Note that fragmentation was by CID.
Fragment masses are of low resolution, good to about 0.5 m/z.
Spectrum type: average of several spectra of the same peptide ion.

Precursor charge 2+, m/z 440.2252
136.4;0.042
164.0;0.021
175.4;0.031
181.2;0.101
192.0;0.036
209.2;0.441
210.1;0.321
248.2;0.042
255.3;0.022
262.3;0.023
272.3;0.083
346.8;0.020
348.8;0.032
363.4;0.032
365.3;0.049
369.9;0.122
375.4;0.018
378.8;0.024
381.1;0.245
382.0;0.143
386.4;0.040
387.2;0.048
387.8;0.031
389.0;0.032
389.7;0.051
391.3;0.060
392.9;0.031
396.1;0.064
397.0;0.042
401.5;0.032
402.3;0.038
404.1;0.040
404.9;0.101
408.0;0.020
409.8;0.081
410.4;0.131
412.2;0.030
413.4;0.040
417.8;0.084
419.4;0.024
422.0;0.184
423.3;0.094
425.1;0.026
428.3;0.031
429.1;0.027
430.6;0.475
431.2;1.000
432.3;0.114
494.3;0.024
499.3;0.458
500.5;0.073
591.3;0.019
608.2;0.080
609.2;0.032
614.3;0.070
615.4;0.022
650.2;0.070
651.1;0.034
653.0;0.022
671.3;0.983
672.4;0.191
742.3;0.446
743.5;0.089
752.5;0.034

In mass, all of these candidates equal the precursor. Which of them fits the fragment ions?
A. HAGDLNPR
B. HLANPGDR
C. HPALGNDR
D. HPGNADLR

(A)

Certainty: high, 99%
Fragment assignments: 181.2 [a2], 209.2 [b2], 272.3 [y2], 381.1 [b4], 431.2 [precursor-H2O++], 494.3 [b5], 499.3 [y4], 591.3 [b6-NH3], 608.2 [b6], 609.2 [b6 M+1], 614.3 [y5], 615.4 [y5 M+1], 671.3 [y6], 672.4 [y6 M+1], 742.3 [y7]